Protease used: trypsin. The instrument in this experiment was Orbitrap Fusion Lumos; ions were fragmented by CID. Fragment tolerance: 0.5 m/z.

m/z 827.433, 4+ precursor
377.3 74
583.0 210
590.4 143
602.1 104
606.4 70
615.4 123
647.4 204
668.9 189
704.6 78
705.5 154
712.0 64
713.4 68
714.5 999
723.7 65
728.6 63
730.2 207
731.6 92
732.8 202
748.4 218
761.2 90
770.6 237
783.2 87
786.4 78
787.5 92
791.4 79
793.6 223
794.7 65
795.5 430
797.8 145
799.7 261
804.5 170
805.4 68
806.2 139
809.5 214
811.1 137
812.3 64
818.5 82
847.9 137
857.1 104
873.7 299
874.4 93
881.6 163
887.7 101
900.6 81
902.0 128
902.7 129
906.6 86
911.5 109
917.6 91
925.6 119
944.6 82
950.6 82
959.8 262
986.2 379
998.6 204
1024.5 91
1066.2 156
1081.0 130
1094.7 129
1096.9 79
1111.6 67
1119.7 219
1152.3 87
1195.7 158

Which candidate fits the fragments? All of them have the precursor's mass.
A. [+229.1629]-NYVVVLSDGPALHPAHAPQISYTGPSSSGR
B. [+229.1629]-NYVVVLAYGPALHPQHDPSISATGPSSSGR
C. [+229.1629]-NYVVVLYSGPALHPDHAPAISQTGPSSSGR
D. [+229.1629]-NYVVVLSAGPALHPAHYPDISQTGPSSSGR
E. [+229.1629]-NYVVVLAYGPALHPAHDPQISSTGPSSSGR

A. Looking at matched b and y ions, we get 30 for A, 14 for B, 14 for C, 15 for D and 14 for E.

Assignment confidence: very high, 99%
Fragment annotation: 590.4 y6 | 606.4 b3 | 647.4 y7 | 668.9 y13(2+) | 704.6 y14(2+) | 705.5 b4 | 748.4 y8 | 804.5 b5 | 805.4 b5 isotope | 857.1 y17(2+) | 900.6 b6-NH3 | 911.5 y9 | 917.6 b6 | 925.6 y18(2+) | 950.6 b16(2+) | 986.2 b17(2+) | 998.6 y10 | 1066.2 y21(2+) | 1094.7 y22(2+) | 1111.6 y11 | 1119.7 b8 | 1152.3 y23(2+) | 1195.7 y24(2+)